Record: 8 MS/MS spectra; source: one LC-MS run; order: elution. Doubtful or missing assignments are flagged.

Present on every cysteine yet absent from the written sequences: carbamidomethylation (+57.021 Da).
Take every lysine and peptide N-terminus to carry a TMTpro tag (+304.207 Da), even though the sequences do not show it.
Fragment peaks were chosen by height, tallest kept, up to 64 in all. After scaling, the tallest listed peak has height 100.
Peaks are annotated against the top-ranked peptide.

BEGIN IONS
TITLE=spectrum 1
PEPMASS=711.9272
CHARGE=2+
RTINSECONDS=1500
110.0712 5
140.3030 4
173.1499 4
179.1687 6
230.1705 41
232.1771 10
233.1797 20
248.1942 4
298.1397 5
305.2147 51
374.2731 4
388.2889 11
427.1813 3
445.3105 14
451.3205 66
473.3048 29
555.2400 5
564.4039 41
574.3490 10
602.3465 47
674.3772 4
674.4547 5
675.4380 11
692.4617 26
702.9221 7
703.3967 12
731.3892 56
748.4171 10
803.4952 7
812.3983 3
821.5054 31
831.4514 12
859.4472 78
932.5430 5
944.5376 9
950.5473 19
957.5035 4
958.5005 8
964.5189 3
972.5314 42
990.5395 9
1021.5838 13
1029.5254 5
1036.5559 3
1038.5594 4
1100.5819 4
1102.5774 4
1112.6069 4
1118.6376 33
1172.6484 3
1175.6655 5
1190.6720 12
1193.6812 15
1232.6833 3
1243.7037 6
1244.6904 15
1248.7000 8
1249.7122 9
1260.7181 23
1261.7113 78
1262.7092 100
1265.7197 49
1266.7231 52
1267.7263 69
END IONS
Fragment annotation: 451.32: y1+ +K, 564.40: y2+ +L, 692.46: y3+ +Q, 821.51: y4+ +E, 950.55: y5+ +E, 1021.58: y6+ +A, 473.30: b2+ +PA, 602.35: b3+ +E, 731.39: b4+ +E, 859.45: b5+ +Q, 972.53: b6+ +L, 674.45: y3-H2O+, 675.44: y3-NH3+, 803.50: y4-H2O+, 932.54: y5-H2O+, 374.27: a1+, 445.31: a2+, 574.35: a3+, 703.40: a4+, 831.45: a5+, 944.54: a6+, 702.92: prec-H2O++, 305.21: cleaved tag
Suggested sequence: PAEEQLK - very strong, 99%
Molecular formula: C51[13C]14H109N11[15N]4O19 | Matched intensity: 47% | Order not fixed by the main ion series: none

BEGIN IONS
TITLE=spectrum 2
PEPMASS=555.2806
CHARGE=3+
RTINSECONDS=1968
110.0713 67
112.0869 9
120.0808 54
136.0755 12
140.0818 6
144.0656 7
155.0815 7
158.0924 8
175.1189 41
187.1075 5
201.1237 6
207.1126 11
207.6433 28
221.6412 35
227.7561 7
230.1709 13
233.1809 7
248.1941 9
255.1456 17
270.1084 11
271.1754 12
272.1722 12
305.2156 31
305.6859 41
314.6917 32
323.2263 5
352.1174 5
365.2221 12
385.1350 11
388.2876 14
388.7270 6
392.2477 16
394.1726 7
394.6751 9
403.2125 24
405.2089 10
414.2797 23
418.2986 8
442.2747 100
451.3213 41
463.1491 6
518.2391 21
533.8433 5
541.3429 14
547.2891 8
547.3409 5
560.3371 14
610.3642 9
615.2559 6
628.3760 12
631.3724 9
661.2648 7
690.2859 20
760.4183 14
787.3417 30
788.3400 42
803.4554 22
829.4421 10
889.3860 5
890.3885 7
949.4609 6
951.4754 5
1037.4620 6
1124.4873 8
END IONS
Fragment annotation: 175.12: y1+ +R, 272.17: y2+ +P, 403.21: y3+ +M, 518.24: y4+ +D, 690.29: y6+ +GD, 787.34: y7+ +P, 394.17: y7++, 442.27: b1+ +H, 221.64: b1++, 541.34: b2+ +V, 271.18: b2++, 628.38: b3+ +S, 314.69: b3++, 158.09: y1-NH3+, 255.15: y2-NH3+, 615.26: y5-H2O+, 610.36: b3-H2O+, 305.69: b3-H2O++, 414.28: a1+, 155.08: PG internal, 187.11: VS internal, 270.11: PGD internal, 385.14: PGDD internal, 110.07: imm H, 112.09: imm R-NH3, 120.08: imm F, 305.22: cleaved tag, 394.68: y7++ isotope, 788.34: y7+ isotope
Suggested sequence: HVSFTPGDDMPR as its M+1 isotope - very strong, 99%
Molecular formula: C66[13C]7H112N18[15N]2O22S | Matched intensity: 66% | Order not fixed by the main ion series: F4-T5, G7-D8

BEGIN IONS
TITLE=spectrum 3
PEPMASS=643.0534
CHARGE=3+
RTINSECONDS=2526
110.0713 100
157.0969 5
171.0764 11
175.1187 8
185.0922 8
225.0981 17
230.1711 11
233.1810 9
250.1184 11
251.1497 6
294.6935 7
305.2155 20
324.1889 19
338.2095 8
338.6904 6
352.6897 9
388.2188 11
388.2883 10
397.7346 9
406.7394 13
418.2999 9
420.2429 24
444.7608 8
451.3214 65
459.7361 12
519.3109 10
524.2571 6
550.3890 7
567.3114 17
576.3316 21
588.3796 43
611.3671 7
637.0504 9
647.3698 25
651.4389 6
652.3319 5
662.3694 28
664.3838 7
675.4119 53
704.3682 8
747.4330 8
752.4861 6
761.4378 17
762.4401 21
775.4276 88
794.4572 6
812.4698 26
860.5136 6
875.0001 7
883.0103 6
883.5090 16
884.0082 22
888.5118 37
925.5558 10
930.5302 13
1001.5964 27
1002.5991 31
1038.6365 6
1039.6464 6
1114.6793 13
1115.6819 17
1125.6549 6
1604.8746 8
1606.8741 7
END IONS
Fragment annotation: 451.32: y1+ +K, 588.38: y2+ +H, 294.69: y2++, 675.41: y3+ +S, 338.21: y3++, 812.47: y4+ +H, 406.74: y4++, 925.56: y5+ +L, 1038.64: y6+ +L, 420.24: b1+ +D, 519.31: b2+ +V, 576.33: b3+ +G, 647.37: b4+ +A, 775.43: b5+ +Q, 888.51: b6+ +I, 1001.60: b7+ +L, 1114.68: b8+ +L, 794.46: y4-H2O+, 397.73: y4-H2O++, 747.43: a5+, 860.51: a6+, 637.05: prec-NH3+++, 157.10: VG internal, 225.10: HS internal, 251.15: LH internal, 110.07: imm H, 305.22: cleaved tag, 1002.60: b7+ isotope, 1039.65: y6+ isotope, 1115.68: b8+ isotope
Suggested sequence: DVGAQILLHSHK as its M+1 isotope - very strong, 99%
Molecular formula: C74[13C]14H146N20[15N]4O23 | Matched intensity: 66% | Order not fixed by the main ion series: none

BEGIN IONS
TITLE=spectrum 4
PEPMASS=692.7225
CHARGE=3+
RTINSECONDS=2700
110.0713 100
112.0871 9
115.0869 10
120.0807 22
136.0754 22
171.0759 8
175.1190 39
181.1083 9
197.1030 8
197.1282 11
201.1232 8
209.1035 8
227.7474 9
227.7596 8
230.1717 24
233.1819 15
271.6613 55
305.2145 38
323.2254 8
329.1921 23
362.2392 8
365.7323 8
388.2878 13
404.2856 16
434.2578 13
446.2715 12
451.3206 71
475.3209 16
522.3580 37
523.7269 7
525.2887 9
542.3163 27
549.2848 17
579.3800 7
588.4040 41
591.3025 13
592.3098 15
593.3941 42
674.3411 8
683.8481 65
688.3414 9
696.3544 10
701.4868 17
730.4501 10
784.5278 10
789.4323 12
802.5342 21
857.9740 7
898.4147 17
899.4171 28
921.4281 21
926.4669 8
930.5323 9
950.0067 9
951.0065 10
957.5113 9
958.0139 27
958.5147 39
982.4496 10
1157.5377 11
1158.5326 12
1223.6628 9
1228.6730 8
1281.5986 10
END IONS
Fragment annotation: 175.12: y1+ +R, 329.19: y3+ +PG, 542.32: y5+ +GR, 271.66: y5++, 362.24: b1+ +G, 475.32: b2+ +L, 588.40: b3+ +L, 701.49: b4+ +L, 802.53: b5+ +T, 525.29: y5-NH3+, 1157.54: y11-NH3+, 784.53: b5-H2O+, 112.09: imm R-NH3, 305.21: cleaved tag, 1158.53: y11-NH3+ isotope
Suggested sequence: GLLLTVNTSSQN[+0.9840]GRPGR as its M+1 isotope - strong, 90%
Molecular formula: C81[13C]7H152N26[15N]2O29 | Matched intensity: 28% | Order not fixed by the main ion series: V6-N12, G13-R14, P15-G16

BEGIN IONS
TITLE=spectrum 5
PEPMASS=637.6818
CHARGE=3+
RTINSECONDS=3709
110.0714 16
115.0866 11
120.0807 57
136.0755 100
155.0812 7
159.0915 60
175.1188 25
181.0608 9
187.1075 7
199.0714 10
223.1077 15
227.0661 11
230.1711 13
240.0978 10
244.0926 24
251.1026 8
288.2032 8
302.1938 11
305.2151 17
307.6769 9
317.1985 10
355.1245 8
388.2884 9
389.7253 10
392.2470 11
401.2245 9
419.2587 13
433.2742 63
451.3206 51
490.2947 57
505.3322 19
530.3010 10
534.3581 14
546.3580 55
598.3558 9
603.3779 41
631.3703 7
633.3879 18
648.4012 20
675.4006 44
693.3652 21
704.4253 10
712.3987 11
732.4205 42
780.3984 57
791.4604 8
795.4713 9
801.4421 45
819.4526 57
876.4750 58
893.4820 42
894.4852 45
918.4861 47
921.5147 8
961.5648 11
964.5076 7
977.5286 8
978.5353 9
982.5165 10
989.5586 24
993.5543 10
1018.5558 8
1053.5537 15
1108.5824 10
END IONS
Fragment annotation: 175.12: y1+ +R, 288.20: y2+ +L, 530.30: y4+ +QN, 693.37: y5+ +Y, 780.40: y6+ +S, 893.48: y7+ +L, 433.27: b1+ +Q, 546.36: b2+ +L, 675.40: b3+ +E, 918.49: b5+ +QD, 136.08: imm Y, 305.22: cleaved tag, 894.49: y7+ isotope
Suggested sequence: QLEQDVLSYQNLR as its M+1 isotope - very strong, 99%
Molecular formula: C77[13C]7H137N21[15N]2O27 | Matched intensity: 36% | Order not fixed by the main ion series: Q4-D5, Q10-N11

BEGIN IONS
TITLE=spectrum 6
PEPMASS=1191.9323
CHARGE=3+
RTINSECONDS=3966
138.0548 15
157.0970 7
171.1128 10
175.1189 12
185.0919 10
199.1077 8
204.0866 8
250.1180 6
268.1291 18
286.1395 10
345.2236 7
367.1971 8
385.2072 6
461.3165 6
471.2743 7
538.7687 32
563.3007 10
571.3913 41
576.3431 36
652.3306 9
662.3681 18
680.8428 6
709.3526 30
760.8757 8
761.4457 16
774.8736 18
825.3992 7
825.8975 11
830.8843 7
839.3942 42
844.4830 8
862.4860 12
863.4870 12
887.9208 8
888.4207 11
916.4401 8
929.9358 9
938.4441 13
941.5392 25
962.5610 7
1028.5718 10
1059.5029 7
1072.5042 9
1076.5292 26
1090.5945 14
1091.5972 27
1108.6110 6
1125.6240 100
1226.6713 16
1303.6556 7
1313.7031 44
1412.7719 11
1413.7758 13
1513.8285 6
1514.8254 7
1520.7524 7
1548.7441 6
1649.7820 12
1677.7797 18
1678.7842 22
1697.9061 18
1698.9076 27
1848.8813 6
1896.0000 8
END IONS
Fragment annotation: 175.12: y1+ +R, 345.22: y3+ +GL, 571.39: y5+ +LL, 844.48: y8+ +SAD, 941.54: y9+ +P, 471.27: y9++, 1028.57: y10+ +S, 1125.62: y11+ +P, 1226.67: y12+ +T, 1313.70: y13+ +S, 1412.77: y14+ +V, 1513.83: y15+ +T, 1697.91: y17+ +PS, 1896.00: y19+ +PT, 461.32: b1+ +R, 576.34: b2+ +D, 1076.53: b7+, 538.77: b7++, 1303.66: b9+ +IN, 652.33: b9++, 680.84: b10++ +G, 709.35: b11++ +G, 1548.74: b12+ +M, 774.87: b12++, 1677.78: b13+ +E, 839.39: b13++, 887.92: b14++ +P, 938.44: b15++ +T, 1059.50: b7-NH3+, 830.88: b13-NH3++, 929.94: b15-NH3++, 1072.50: b18-NH3++, 1520.75: a12+, 1649.78: a13+, 157.10: PS-CO internal, 171.11: LG internal, 185.09: PS internal, 199.11: PT internal, 268.13: TPS-H2O internal, 286.14: TPS internal, 385.21: PSTV internal, 888.42: b14++ isotope, 1413.78: y14+ isotope, 1514.83: y15+ isotope, 1678.78: b13+ isotope, 1698.91: y17+ isotope
Suggested sequence: RDPSSNDINGGMEPTPSTVSTPSPSADLLGLR as its M+1 isotope - very strong, 99%
Molecular formula: C143[13C]7H247N41[15N]2O55S | Matched intensity: 80% | Order not fixed by the main ion series: P3-D7, I8-N9, P16-S17, S25-D27, G30-L31

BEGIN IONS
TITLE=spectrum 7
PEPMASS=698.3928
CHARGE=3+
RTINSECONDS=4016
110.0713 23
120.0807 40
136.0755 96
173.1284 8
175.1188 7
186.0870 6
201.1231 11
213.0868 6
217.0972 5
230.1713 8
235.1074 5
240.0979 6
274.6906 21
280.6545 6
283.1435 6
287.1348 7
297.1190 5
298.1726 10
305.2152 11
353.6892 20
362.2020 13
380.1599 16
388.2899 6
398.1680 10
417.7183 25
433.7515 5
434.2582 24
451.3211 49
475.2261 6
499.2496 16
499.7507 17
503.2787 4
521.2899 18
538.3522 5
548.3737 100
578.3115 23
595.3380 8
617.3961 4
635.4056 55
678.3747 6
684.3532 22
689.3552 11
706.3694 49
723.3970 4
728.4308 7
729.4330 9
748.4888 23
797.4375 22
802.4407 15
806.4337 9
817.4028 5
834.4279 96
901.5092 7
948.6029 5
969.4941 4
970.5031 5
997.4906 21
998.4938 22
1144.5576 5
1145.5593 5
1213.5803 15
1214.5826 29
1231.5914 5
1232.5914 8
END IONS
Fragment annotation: 451.32: y1+ +K, 548.37: y2+ +P, 274.69: y2++, 635.41: y3+ +S, 748.49: y4+ +I, 948.60: y6+ +SI, 434.26: b1+ +E, 521.29: b2+ +S, 578.31: b3+ +G, 706.37: b4+ +Q, 834.43: b5+ +Q, 997.49: b6+ +Y, 1144.56: b7+ +F, 1231.59: b8+ +S, 617.40: y3-H2O+, 503.28: b2-H2O+, 817.40: b5-NH3+, 1213.58: b8-H2O+, 678.37: a4+, 806.43: a5+, 969.49: a6+, 173.13: SI-CO internal, 186.09: GQ internal, 201.12: SI internal, 217.10: FS-H2O internal, 235.11: FS internal, 120.08: imm F, 136.08: imm Y, 305.22: cleaved tag, 970.50: a6+ isotope, 998.49: b6+ isotope, 1145.56: b7+ isotope, 1214.58: b8-H2O+ isotope, 1232.59: b8+ isotope
Suggested sequence: ESGQQYFSIISPK as its M+1 isotope - very strong, 99%
Molecular formula: C83[13C]14H152N18[15N]4O28 | Matched intensity: 71% | Order not fixed by the main ion series: none

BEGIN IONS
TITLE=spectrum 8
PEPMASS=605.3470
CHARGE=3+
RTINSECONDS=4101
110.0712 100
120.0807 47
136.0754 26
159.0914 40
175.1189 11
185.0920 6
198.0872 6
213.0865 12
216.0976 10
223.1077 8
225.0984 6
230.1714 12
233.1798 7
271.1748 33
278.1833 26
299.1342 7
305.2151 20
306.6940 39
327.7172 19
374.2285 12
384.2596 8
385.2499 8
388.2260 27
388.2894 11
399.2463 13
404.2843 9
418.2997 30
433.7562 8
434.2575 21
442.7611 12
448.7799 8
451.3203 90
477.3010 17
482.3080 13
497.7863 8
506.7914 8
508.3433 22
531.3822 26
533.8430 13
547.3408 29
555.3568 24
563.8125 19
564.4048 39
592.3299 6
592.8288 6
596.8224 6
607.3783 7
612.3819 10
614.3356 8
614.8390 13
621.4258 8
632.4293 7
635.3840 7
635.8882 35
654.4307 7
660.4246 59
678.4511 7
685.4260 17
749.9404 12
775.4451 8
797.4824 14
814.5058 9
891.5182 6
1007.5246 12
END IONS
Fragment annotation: 175.12: y1+ +R, 482.31: y4+ +PPI, 1007.52: y9+, 418.30: b1+ +L, 531.38: b2+ +L, 678.45: b3+ +F, 271.17: y2-NH3+, 120.08: imm F, 305.22: cleaved tag
Suggested sequence: LLFQPDQNAPPIR as its M+1 isotope - moderate, 65%

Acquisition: The sample analysed here came from Homo sapiens. Sample details: material: cells. The proteins had been digested by trypsin. Fragmentation: HCD.